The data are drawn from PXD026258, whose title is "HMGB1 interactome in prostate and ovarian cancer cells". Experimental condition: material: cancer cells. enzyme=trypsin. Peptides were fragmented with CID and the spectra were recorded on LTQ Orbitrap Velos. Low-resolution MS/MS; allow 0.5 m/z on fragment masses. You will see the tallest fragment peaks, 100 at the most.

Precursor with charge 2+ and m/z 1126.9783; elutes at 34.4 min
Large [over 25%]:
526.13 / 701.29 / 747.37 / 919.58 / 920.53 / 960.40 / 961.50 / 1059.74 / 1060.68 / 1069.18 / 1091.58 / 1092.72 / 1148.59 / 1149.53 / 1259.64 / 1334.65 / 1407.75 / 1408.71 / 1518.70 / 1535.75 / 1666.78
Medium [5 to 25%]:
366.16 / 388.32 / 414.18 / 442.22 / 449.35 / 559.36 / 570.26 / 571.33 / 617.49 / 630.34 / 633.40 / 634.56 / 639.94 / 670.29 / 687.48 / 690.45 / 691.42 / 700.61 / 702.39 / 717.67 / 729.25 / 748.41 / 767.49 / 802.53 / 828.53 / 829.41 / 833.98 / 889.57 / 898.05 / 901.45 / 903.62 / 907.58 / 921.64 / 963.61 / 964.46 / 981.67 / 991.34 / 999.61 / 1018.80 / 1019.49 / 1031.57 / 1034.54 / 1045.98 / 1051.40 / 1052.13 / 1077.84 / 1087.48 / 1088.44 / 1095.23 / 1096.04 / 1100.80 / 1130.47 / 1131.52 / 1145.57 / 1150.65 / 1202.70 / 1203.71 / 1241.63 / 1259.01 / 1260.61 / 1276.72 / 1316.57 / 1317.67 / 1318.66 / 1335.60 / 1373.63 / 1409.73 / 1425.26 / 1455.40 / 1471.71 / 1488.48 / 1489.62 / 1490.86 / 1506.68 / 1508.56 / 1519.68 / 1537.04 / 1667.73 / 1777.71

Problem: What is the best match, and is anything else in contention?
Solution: QAQMQMQMQGGDGDGGALGHHV [confident]

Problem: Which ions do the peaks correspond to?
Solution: b4-NH3+ (442.22) | y4+ (449.35) | a5+ (559.36) | b5-NH3+ (570.26) | y6+ (633.40) | y7+ (690.45) | b6-NH3+ (701.29) | b6-NH3+ iso1 (702.39) | y8+ (747.37) | y8+ iso1 (748.41) | b7-NH3+ (829.41) | y17++ (833.98) | y18++ (898.05) | y10+ (919.58) | y10+ iso1 (920.53) | b8-NH3+ (960.40) | b8-NH3+ iso1 (961.50) | y19++ (963.61) | y11+ (1034.54) | b9-H2O+ (1087.48) | b9-NH3+ (1088.44) | y12+ (1091.58) | b10-NH3+ (1145.57) | y13+ (1148.59) | y13+ iso1 (1149.53) | y14-NH3+ (1259.64) | y14-NH3+ iso1 (1260.61) | y14+ (1276.72) | b12-H2O+ (1316.57) | b12-H2O+ iso1 (1317.67) | b12+ (1334.65) | b12+ iso1 (1335.60) | b13-H2O+ (1373.63) | y15+ (1407.75) | y15+ iso1 (1408.71) | b14+ (1506.68) | y16-NH3+ (1518.70) | y16-NH3+ iso1 (1519.68) | y16+ (1535.75) | y17+ (1666.78) | y17+ iso1 (1667.73)